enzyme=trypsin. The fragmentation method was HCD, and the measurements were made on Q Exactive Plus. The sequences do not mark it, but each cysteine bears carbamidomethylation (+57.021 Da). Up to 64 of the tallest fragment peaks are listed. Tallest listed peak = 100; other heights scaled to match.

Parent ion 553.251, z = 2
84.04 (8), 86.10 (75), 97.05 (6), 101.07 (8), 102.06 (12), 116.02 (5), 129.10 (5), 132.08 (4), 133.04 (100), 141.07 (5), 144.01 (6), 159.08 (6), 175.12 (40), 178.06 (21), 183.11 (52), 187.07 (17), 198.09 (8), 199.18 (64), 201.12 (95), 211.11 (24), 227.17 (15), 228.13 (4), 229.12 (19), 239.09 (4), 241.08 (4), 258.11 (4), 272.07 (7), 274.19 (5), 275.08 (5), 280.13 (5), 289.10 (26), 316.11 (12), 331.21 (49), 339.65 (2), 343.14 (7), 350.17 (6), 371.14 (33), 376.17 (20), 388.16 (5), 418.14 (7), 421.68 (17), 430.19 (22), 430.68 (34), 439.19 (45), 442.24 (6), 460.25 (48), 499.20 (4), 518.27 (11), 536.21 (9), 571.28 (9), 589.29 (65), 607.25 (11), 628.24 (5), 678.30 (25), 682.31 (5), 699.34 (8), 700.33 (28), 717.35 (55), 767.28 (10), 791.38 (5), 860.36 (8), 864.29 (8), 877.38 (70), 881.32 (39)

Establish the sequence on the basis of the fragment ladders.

In neutral form, the 2+ precursor at m/z 553.251 has a mass of 1104.487 Da.

Start at 19.018 (water plus a proton) and follow the y series from the C-terminus:
y1 175.12: +156.10 = R
y2 274.19: +99.07 = V
y3 331.21: +57.02 = G
y4 460.25: +129.04 = E
y5 589.29: +129.04 = E
y6 717.35: +128.06 = Q
y7 877.38: +160.03 = C(+57.02)
From the last y ion up to MH+: 228.11 = a gap, perhaps D + L/I, or E + V

That gives <228.11>CQEEGVR; these steps do not settle the rest.

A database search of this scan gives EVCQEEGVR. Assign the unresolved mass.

The gap of 228.11 is EV, calculated 228.111.
The peptide's calculated mass is 1104.487 Da.

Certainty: very strong, 99%
Peaks accounted for: {"175.12": "y1", "274.19": "y2", "331.21": "y3", "460.25": "y4", "589.29": "y5", "717.35": "y6", "877.38": "y7", "439.19": "y7(2+)", "229.12": "b2", "442.24": "y4-H2O", "571.28": "y5-H2O", "699.34": "y6-H2O", "700.33": "y6-NH3", "350.17": "y6-H2O(2+)", "860.36": "y7-NH3", "430.19": "y7-H2O(2+)", "430.68": "y7-NH3(2+)", "211.11": "b2-H2O", "371.14": "b3-H2O", "499.20": "b4-H2O", "628.24": "b5-H2O", "102.06": "a1", "201.12": "a2", "159.08": "internal EG-CO", "187.07": "internal EG", "258.11": "internal QE", "289.10": "internal CQ", "316.11": "internal EEG", "388.16": "internal VCQ", "418.14": "internal CQE", "84.04": "imm. E-H2O", "101.07": "imm. Q", "133.04": "imm. C(cam)"}